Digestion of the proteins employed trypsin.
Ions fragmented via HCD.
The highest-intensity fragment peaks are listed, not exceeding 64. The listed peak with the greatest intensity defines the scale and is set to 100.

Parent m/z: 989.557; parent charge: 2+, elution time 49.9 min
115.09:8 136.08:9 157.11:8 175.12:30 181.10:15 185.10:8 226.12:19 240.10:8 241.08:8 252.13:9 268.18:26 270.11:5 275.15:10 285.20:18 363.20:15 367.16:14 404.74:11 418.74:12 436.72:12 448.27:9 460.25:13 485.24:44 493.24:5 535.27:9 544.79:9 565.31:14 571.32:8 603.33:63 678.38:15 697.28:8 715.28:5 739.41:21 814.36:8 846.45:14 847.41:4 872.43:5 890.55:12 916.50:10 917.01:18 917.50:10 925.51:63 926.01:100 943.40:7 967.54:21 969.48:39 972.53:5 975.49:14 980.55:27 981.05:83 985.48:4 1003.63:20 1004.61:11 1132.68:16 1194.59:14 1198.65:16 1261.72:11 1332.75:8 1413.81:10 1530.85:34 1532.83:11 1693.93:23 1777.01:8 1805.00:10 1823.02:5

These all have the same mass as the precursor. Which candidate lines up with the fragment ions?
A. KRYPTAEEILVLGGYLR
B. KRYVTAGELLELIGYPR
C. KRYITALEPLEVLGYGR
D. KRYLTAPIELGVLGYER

KRYPTAEEILVLGGYLR, labeled A. Count the b and y ions that match: 17 for A, 6 for B, 8 for C and 6 for D.

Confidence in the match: 99%
Ion assignments:
* 136.08 = imm Y
* 157.11 = y1-H2O
* 175.12 = y1
* 268.18 = b2-NH3
* 285.20 = b2
* 448.27 = b3
* 544.79 = b9(2+)
* 565.31 = y5
* 678.38 = y6
* 846.45 = b7
* 890.55 = y8
* 916.50 = y16-H2O(2+)
* 917.01 = y16-NH3(2+)
* 925.51 = y16(2+)
* 926.01 = y16(2+) isotope
* 975.49 = b8
* 980.55 = parent-H2O(2+)
* 981.05 = parent-NH3(2+)
* 1003.63 = y9
* 1132.68 = y10
* 1261.72 = y11
* 1332.75 = y12
* 1413.81 = b12
* 1530.85 = y14
* 1693.93 = y15